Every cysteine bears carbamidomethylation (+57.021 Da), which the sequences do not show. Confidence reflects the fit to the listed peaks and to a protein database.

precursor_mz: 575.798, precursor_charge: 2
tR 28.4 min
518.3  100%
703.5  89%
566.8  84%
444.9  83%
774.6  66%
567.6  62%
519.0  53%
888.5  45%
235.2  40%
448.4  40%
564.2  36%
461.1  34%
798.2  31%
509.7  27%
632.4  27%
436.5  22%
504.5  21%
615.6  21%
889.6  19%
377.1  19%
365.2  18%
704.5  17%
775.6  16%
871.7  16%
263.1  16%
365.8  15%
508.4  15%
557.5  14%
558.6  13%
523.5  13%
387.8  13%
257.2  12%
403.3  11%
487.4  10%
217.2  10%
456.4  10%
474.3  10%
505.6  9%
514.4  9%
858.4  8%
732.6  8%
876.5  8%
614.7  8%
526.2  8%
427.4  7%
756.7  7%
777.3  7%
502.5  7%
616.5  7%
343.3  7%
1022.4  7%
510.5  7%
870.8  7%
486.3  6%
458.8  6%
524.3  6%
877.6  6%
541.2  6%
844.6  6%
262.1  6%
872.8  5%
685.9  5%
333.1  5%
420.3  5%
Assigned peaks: 403.3 is y4, 504.5 is y5 +T, 632.4 is y6 +Q, 703.5 is y7 +A, 774.6 is y8 +A, 387.8 is y8²⁺, 888.5 is y9 +N, 444.9 is y9²⁺, 518.3 is y10²⁺ +F, 263.1 is b2 +DF, 377.1 is b3 +N, 448.4 is b4 +A, 876.5 is b9, 257.2 is y2-H2O, 486.3 is y5-H2O, 487.4 is y5-NH3, 858.4 is b9-H2O, 235.2 is a2, 420.3 is a4, 777.3 is a8, 566.8 is prec-H2O²⁺, 505.6 is y5 iso1, 704.5 is y7 iso1, 775.6 is y8 iso1, 889.6 is y9 iso1
Sequence: DFNAAQTGAKK, probability 99%
Modifications: none
Calculated monoisotopic mass: 1149.5778 Da
Explained intensity: 58%
Protein match: Catalase-peroxidase (katG, A0A2K9ZC00)
Residues: 515-525
Taxon: Rhizobium leguminosarum
Stretches of unproven order: G8-A9

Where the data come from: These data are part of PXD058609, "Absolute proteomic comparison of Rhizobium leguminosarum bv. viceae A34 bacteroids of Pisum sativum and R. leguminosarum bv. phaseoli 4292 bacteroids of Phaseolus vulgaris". Bacteroid proteomes of near isogenic Rhizobium leguminosarum strains were compared between pea nodules (bv. viciae A34) and common bean nodules (bv. phaseoli 4292). Absolute protein abundance was measured with a Hi3 spike-in standard, using three biological replicates each run three times. The sample: material: root nodule bacteroids. Proteolysis was carried out with trypsin. Data were collected with CID fragmentation on LTQ Orbitrap. MS2 resolution: low (0.5 m/z tolerance).